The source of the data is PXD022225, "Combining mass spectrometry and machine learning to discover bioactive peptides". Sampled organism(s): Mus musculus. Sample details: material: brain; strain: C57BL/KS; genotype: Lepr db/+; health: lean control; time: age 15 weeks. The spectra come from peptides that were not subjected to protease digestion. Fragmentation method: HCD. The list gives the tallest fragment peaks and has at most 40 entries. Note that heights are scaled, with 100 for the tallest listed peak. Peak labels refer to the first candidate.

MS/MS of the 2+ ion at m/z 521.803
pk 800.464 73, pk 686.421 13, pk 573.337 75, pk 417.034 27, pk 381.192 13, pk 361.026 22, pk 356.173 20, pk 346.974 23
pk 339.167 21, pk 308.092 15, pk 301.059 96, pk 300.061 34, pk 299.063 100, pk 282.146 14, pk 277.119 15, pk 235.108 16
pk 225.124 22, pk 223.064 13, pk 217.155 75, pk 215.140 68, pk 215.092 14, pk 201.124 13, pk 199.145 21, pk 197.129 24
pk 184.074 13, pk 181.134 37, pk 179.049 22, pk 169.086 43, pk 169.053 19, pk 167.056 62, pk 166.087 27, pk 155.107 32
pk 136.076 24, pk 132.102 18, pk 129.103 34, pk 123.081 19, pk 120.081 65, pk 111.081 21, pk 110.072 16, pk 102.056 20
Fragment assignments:
y1 +L: 132.102
y5: 573.337
y6 +L: 686.421
y8 +GG: 800.464
b2-H2O: 225.124
b3-H2O: 282.146
b4-H2O: 339.167
a1: 102.056
a2: 215.140
Peptide candidates:
1. ELGGLGERVL: 0.90
Modified residues: none; Formula: C45H79N13O15; Calculated mass: 1041.5819 Da; Intensity explained: 25%; Measured neutral mass: 1041.591 Da; Order not shown by the fragments: E1-L2, G6-V9